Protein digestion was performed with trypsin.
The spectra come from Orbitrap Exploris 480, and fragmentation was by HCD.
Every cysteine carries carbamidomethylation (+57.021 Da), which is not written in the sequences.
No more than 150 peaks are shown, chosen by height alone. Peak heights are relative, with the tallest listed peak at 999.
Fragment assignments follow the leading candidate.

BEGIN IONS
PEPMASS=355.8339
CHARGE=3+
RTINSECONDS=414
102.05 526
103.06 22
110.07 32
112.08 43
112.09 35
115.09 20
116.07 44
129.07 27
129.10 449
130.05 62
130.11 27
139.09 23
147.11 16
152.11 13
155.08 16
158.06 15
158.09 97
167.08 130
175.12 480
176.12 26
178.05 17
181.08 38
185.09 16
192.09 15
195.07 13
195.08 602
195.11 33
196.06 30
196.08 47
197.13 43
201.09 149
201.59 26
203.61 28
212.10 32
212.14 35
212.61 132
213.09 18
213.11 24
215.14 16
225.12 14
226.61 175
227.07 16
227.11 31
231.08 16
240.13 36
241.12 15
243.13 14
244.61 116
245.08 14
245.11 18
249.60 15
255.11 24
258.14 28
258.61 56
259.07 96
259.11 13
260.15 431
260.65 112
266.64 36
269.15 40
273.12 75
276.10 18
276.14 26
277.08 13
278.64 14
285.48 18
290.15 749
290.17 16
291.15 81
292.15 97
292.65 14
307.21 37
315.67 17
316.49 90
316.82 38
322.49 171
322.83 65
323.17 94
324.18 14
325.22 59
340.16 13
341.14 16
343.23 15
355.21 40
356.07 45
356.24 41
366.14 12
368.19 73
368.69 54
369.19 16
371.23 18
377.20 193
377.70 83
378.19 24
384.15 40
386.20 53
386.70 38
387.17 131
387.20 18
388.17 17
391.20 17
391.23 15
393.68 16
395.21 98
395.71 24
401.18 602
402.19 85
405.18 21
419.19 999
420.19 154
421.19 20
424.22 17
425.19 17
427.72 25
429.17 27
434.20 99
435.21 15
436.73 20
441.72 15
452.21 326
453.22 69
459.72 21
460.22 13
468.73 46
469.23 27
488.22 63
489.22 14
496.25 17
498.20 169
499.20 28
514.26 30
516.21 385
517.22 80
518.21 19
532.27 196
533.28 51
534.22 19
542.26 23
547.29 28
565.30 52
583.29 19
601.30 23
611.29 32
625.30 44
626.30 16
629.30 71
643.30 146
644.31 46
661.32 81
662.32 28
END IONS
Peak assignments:
- y1 +R, 175.12
- y2 +D, 290.15
- y3 +E, 419.19
- y4 +L, 532.27
- y4++, 266.64
- y5 +E, 661.32
- y6++ +K, 395.21
- y7++ +M[Oxidation], 468.73
- b2 +EM[Oxidation], 277.08
- b3 +K, 405.18
- b4 +E, 534.22
- y1-NH3, 158.09
- y2-NH3, 273.12
- y3-H2O, 401.18
- y3-H2O++, 201.09
- y4-H2O, 514.26
- y5-H2O, 643.30
- y6-H2O++, 386.20
- y6-NH3++, 386.70
- y7-CH4SO++, 436.73
- y7-H2O++, 459.72
- b2-CH4SO, 213.09
- b2-H2O, 259.07
- b3-H2O, 387.17
- b4-H2O, 516.21
- b4-H2O++, 258.61
- b5-H2O, 629.30
- a1, 102.05
- internal-EL-CO, 215.14
- internal-EL-H2O, 225.12
- internal-ED-H2O, 227.07
- internal-KE-H2O, 240.13
- internal-EL, 243.13
- internal-ED, 245.08
- internal-KE, 258.14
- internal-M[Oxidation]K, 276.14
- internal-KEL, 371.23
- imm. R-NH3, 112.09
- a1 iso1, 103.06
- y1 iso1, 176.12
- y3-H2O++ iso1, 201.59
- b4-H2O++ iso1, 259.11
- y2 iso1, 291.15
- y6-NH3++ iso1, 387.20
- b3-H2O iso1, 388.17
- y6++ iso1, 395.71
- y3 iso1, 420.19
- y3 iso2, 421.19
- y7-H2O++ iso1, 460.22
- y7++ iso1, 469.23
- b4-H2O iso1, 517.22
- b4-H2O iso2, 518.21
- y4 iso1, 533.28
- y5-H2O iso1, 644.31
- y5 iso1, 662.32
Candidate: EM[Oxidation]KELEDR [near certain]
PTMs: oxidation on M2
Calculated monoisotopic mass: 1064.4808 Da
Error: -0.9 ppm
Backbone bonds with an ion: 7 of 7
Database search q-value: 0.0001
Measured neutral mass: 1064.480 Da
Stretches of unproven order: none